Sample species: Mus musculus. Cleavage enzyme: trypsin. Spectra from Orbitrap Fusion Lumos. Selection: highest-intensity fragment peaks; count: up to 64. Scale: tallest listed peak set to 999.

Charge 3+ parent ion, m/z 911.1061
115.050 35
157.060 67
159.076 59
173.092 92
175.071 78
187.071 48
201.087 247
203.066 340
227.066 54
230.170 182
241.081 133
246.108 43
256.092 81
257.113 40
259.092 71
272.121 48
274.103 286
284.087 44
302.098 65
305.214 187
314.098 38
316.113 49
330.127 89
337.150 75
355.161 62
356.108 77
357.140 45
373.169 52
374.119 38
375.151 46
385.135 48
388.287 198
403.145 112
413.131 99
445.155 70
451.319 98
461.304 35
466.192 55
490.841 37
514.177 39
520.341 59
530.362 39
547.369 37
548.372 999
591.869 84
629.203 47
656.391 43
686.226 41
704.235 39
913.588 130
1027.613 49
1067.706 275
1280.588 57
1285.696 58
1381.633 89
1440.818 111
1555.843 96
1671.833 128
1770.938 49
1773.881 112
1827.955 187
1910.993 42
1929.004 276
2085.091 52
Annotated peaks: 548.372 [y2]; 203.066 [b2]; 274.103 [b3]; 1929.004 [y12]; 1067.706 [y4]; 201.087 [internal AE]; 305.214 [tag ion]; 1827.955 [y11]; 241.081 [internal EE-H2O]; 403.145 [b4]; 1440.818 [y7]; 451.319 [y1]; 1555.843 [y8]; 173.092 [internal AE-CO]; 330.127 [internal AEE]; 591.869 [y5^2+]; 256.092 [b3-H2O]; 175.071 [a2]; 356.108 [internal EED-H2O]; 259.092 [internal EE]; 445.155 [internal DAEE]; 302.098 [internal EDG]; 159.076 [internal TG]; 520.341 [internal SK(+304.21)]; 2085.091 [y14]; 373.169 [internal DGVT]; 316.113 [internal DAE]; 1770.938 [y10]; 187.071 [internal DA]; 385.135 [b4-H2O]; 629.203 [b6-H2O]; 375.151 [a4]; 284.087 [internal EDG-H2O]; 656.391 [y6^2+]; 246.108 [a3]; 1910.993 [y12-H2O]; 686.226 [b7-H2O]; 514.177 [b5-H2O]; 704.235 [b7]; 530.362 [y2-H2O]; 374.119 [internal EED]; 490.841 [y3^2+]
Peptide call: SDAEEDGVTGSQDEEDSK(+304.21)PK(+304.21) [99%]
Molecular formula: C99[13C]14H181N25[15N]4O48
Calculated monoisotopic mass: 2730.2965 Da
Intensity explained: 75%
Backbone bonds with an ion: 16 of 19
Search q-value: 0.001
Protein: Calnexin (Canx, P35564)
Location: 553-572
Stretches of unproven order: S1-D2, E5-D6, S11-Q12